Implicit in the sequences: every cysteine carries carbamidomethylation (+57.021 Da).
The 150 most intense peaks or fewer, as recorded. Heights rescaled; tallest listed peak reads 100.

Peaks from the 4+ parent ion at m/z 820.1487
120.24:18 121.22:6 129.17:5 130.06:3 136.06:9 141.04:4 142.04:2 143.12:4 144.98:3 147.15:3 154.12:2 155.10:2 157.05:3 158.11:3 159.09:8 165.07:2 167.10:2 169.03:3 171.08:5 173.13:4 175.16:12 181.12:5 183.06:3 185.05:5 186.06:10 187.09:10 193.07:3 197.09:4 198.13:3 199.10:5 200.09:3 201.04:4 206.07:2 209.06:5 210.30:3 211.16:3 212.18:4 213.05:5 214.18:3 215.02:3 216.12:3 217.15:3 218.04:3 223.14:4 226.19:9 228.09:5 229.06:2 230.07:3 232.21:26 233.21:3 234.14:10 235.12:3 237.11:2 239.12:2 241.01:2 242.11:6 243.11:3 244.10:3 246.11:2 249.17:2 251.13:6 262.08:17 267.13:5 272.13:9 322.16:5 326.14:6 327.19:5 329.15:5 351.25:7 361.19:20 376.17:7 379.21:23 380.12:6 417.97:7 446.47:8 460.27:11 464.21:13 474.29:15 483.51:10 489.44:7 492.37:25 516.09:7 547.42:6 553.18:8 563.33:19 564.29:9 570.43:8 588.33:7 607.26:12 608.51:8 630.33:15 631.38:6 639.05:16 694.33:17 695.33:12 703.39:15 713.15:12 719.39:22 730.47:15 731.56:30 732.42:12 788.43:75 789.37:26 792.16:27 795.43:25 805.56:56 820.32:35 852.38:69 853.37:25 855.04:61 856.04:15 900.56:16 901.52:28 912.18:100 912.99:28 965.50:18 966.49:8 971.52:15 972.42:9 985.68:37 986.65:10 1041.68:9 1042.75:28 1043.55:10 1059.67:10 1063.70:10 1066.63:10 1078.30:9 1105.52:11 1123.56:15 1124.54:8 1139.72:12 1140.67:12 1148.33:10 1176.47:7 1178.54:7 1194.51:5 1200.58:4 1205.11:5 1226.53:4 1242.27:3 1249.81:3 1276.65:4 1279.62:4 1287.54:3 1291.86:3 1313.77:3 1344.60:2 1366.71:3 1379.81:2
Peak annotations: {"175.16": "y1+ +R", "232.21": "y2+ +G", "361.19": "y3+ +E", "460.27": "y4+ +V", "607.26": "y5+ +M(ox)", "694.33": "y6+ +S", "795.43": "y7+ +T", "852.38": "y8+ +G", "965.50": "y9+ +L", "1066.63": "y10+ +T", "1123.56": "y11+ +G", "1194.51": "y12+ +A", "171.08": "b2+ +LG", "242.11": "b3+ +A", "379.21": "b4+ +H", "492.37": "b5+ +L", "563.33": "b6+ +A", "1139.72": "b12+", "1276.65": "b13+ +H", "639.05": "b13++", "703.39": "b14++ +E", "805.56": "b16++ +GF", "855.04": "b17++ +V", "912.18": "b18++ +N", "985.68": "b19++ +F", "1042.75": "b20++ +N", "1078.30": "b21++ +A", "1242.27": "b25++", "158.11": "y1-NH3+", "1105.52": "y11-H2O+", "474.29": "b5-H2O+", "143.12": "a2+", "120.24": "imm(F)", "380.12": "b4+ isotope", "564.29": "b6+ isotope", "853.37": "y8+ isotope", "966.49": "y9+ isotope", "1124.54": "y11+ isotope"}
Call: LGAHLASGTTVMHEGFVNFNAGTLGTSM(ox)VEGR
P(correct): 99%
Formula: C140H221N41O46S2
Theoretical neutral mass: 3276.5656 Da
Explained intensity: 46%
Bonds covered: 24 of 31
Species: Mycolicibacterium smegmatis
Precursor neutral mass: 3276.566 Da

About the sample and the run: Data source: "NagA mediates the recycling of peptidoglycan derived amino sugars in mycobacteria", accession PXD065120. Sample from Mycolicibacterium smegmatis. The enzyme used for digestion was trypsin. The instrument used was Orbitrap Fusion. MS2 resolution: low (0.5 m/z tolerance).